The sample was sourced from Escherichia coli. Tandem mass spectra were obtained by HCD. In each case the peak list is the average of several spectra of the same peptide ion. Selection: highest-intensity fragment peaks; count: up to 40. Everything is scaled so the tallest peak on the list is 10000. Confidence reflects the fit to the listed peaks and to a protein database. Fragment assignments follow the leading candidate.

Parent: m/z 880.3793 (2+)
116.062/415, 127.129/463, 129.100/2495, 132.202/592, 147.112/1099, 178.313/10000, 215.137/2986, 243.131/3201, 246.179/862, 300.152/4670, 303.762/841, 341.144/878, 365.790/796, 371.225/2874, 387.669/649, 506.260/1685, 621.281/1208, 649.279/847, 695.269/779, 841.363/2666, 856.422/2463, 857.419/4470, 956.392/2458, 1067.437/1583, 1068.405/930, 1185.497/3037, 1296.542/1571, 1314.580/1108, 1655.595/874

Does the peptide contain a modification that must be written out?
Yes, it has oxidation on M4.

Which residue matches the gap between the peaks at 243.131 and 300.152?
Subtraction gives 57.021, which matches the residue mass of glycine (G) (57.021).

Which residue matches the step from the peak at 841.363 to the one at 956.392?
Spacing 115.029 -> aspartate (D), residue mass 115.027.

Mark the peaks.
147.11 y(1)
246.18 y(2)
506.26 y(4)
621.28 y(5)
841.36 y(7)
956.39 y(8)
1185.50 y(10)
243.13 b(2)
300.15 b(3)
129.10 y(1)-H2O
1067.44 y(9)-NH3
1296.54 y(11)-NH3
215.14 a(2)

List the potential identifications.
LEGM[Oxidation]QTQDGYDEMVK - very strong, 99%

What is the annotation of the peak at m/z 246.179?
m/z 246.179 is y(2): the last 2 residues (VK), charge 1+.